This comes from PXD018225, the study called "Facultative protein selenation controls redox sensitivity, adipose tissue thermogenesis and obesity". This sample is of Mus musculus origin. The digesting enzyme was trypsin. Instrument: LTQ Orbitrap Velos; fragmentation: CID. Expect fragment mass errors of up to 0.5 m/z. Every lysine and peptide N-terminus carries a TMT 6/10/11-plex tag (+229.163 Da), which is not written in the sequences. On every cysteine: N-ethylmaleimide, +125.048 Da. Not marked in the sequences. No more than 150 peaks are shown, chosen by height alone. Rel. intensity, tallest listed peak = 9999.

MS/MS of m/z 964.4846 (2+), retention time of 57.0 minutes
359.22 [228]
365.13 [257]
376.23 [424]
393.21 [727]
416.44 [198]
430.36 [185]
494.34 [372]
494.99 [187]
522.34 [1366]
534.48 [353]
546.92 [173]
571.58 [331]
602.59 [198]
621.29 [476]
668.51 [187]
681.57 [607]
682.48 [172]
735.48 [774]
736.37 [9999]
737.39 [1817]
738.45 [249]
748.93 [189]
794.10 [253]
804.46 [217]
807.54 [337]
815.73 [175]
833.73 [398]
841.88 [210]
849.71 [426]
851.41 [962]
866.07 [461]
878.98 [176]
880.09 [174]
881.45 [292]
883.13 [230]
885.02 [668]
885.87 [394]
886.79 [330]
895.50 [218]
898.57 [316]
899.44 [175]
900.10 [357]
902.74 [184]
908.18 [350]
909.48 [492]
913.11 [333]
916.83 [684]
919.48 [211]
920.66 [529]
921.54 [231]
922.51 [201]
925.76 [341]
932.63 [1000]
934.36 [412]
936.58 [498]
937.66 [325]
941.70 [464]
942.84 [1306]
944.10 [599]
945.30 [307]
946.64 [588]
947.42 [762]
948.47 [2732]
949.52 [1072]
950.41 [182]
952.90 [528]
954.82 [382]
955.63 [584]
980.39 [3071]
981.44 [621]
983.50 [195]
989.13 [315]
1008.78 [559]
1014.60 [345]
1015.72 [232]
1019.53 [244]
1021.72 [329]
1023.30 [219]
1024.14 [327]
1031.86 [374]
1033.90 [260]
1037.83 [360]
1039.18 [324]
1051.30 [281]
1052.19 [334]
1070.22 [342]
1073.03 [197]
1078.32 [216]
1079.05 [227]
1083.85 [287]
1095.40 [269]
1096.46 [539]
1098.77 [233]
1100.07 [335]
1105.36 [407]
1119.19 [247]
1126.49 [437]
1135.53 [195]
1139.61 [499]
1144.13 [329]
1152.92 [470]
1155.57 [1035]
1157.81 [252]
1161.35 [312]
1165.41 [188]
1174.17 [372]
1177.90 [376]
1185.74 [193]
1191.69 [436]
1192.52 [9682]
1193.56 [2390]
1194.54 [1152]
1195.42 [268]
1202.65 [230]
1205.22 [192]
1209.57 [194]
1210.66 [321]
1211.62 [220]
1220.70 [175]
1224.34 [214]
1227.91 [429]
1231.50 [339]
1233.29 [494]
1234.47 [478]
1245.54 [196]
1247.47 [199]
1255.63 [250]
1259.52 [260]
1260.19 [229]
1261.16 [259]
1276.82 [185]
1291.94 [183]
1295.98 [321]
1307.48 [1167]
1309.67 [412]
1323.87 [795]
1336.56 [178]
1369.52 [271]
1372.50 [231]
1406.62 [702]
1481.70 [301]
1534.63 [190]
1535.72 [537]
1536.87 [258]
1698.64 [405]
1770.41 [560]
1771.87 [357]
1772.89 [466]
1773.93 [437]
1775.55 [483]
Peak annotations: 376.23 y1 | 909.48 y5 | 980.39 y6 | 1192.52 y8 | 1307.48 y9 | 1406.62 y10 | 393.21 b1 | 522.34 b2 | 621.29 b3 | 736.37 b4 | 948.47 b6 | 1019.53 b7 | 1481.70 b10 | 359.22 y1-NH3 | 1534.63 b11-H2O | 365.13 a1 | 494.34 a2 | 737.39 b4 M+1 | 949.52 b6 M+1 | 981.44 y6 M+1 | 1193.56 y8 M+1
Sequence: YQ[Deamidated]VDPDACFSAK (prob. 0.99)
Modifications: deamidation on Q2; Theoretical neutral mass: 1926.9439 Da; Precursor error: +5.6 ppm; From protein: Non-selective voltage-gated ion channel VDAC1 (Vdac1, Q60932); Taxon: Mus musculus; Order not fixed by the main ion series: P5-D6, C8-S10